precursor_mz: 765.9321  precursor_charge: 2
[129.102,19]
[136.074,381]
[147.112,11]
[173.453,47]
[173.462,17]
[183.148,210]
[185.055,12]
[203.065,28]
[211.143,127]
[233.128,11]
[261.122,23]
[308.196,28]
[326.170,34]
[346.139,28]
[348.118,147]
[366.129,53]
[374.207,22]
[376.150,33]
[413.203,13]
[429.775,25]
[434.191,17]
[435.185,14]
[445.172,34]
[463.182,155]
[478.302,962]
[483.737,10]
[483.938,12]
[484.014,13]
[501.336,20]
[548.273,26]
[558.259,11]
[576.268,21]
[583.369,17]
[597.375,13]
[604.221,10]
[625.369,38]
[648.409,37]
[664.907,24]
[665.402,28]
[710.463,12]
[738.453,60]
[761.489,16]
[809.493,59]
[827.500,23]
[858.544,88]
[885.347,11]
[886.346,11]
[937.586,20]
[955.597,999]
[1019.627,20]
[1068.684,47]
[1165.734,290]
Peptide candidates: {"DSYPIPPIFGLLAK": "high"}
Calculated mass: 1529.8494 Da | Precursor error: +0.2 ppm | Share of listed intensity explained: 89% | Backbone bonds with an ion: 9 of 13 | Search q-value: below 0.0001 | Organism: Enterocloster citroniae | Neutral mass: 1529.850 Da | Order taken from the database: D1-S2, G10-A13
Peak assignments:
147.112 → y1
501.336 → y5
648.409 → y6
761.489 → y7
858.544 → y8
429.775 → y8 2+
955.597 → y9
478.302 → y9 2+
1068.684 → y10
1165.734 → y11
583.369 → y11 2+
664.907 → y12 2+
203.065 → b2
366.129 → b3
463.182 → b4
576.268 → b5
129.102 → y1-H2O
185.055 → b2-H2O
348.118 → b3-H2O
445.172 → b4-H2O
558.259 → b5-H2O
435.185 → a4
548.273 → a5
183.148 → int(PI-CO)
211.143 → int(PI)
233.128 → int(YP-CO)
261.122 → int(YP)
308.196 → int(PIP)
374.207 → int(YPI)
625.369 → int(PPIFGL)
665.402 → int(PIPPIF)
136.074 → immonium Y

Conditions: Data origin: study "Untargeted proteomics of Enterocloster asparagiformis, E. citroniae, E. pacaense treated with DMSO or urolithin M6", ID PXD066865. Sample details: material: cell lysate; treatment: vehicle (DMSO); time: 4 h. Protein digestion was performed with trypsin. Spectra from Orbitrap Fusion.